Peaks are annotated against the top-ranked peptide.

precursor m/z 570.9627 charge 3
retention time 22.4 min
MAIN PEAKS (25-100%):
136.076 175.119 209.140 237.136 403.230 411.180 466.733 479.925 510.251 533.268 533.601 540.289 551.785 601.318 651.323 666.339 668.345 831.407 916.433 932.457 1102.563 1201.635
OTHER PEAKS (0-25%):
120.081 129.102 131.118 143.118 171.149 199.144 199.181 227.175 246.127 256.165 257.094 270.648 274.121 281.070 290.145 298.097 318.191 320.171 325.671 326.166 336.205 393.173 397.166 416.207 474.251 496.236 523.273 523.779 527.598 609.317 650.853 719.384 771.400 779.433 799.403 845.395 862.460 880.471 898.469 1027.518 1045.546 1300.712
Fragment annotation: 175.12 y1 +R | 290.15 y2 +D | 403.23 y3 +I | 540.29 y4 +H | 270.65 y4(2+) | 668.35 y5 +Q | 831.41 y6 +Y | 416.21 y6(2+) | 932.46 y7 +T | 466.73 y7(2+) | 1045.55 y8 +I | 523.27 y8(2+) | 1102.56 y9 +G | 551.79 y9(2+) | 1201.64 y10 +V | 601.32 y10(2+) | 1300.71 y11 +V | 650.85 y11(2+) | 719.38 y12(2+) +H | 479.93 y12(3+) | 799.40 y13(2+) +C(+57.02) | 533.27 y13(3+) | 274.12 b2 +IC(+57.02) | 411.18 b3 +H | 510.25 b4 +V | 609.32 b5 +V | 666.34 b6 +G | 880.47 b8 +IT | 651.32 y5-NH3 | 325.67 y5-H2O(2+) | 326.17 y5-NH3(2+) | 393.17 b3-H2O | 862.46 b8-H2O | 246.13 a2 | 171.15 VV-CO internal | 199.14 VV internal | 209.14 HV-CO internal | 237.14 HV internal | 256.17 VVG internal | 298.10 C(+57.02)H internal | 336.21 HVV internal | 397.17 C(+57.02)HV internal | 496.24 C(+57.02)HVV internal | 136.08 immonium Y | 533.60 y13(3+) iso1
Candidates, best first:
1) IC(+57.02)HVVGITYQHIDR [99%]
Monoisotopic mass: 1709.8672 Da; Precursor mass error: -0.5 ppm; Taxon: Homo sapiens

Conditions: The analysed material came from Homo sapiens. Conditions of this sample: run type: fraction series; strain: Hep3B; material: cells; health: hepatocellular carcinoma; method: Q Exactive, data-dependent LC-MS/MS; fraction: fraction 10. Ion dissociation was performed by HCD.